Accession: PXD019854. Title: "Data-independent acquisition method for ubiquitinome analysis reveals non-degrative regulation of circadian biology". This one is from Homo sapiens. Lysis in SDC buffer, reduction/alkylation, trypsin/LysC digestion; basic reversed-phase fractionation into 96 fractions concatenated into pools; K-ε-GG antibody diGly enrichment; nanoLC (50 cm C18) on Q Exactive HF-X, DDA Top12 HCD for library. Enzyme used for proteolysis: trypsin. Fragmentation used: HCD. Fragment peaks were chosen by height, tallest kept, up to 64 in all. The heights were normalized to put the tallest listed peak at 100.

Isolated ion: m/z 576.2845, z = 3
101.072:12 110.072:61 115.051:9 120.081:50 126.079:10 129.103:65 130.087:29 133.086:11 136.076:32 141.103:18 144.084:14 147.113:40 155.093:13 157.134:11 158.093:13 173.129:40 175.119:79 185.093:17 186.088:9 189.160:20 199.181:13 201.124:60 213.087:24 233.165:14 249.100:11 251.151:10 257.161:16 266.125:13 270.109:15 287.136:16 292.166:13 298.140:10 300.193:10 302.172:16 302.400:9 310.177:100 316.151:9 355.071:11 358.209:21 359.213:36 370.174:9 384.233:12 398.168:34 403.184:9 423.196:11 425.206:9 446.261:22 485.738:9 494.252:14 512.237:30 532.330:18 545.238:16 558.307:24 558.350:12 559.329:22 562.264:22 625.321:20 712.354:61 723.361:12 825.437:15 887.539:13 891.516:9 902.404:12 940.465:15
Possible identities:
#1 PDGQFK[+114.0429]DISLSDYK: firm
Modified residues: a diglycine remnant of ubiquitin on K6
Elemental formula: C76H115N19O27
Monoisotopic mass: 1725.8210 Da
Precursor mass error: +6.2 ppm
Share of listed intensity explained: 46%
Bond coverage: 12 of 13
Protein: Peroxiredoxin-1 (PRDX1, Q06830)
Protein positions: 22-35
Protein's organism: Homo sapiens
Measured neutral mass: 1725.832 Da
Specificity: one end was not made by the enzyme
Order taken from the database: P1-D2
Peaks accounted for:
immonium Q: 101.072
immonium F: 120.081
y1-H2O: 129.103
y1-NH3: 130.087
immonium Y: 136.076
y1: 147.113
a2: 185.093
b2: 213.087
b3: 270.109
y2-H2O: 292.166
DIS-H2O internal: 298.140
y2: 310.177
DIS internal: 316.151
a4: 370.174
b4: 398.168
SLSD internal: 403.184
y3: 425.206
y4: 512.237
b5: 545.238
y5: 625.321
y6: 712.354
y7: 825.437
b7: 902.404
y8: 940.465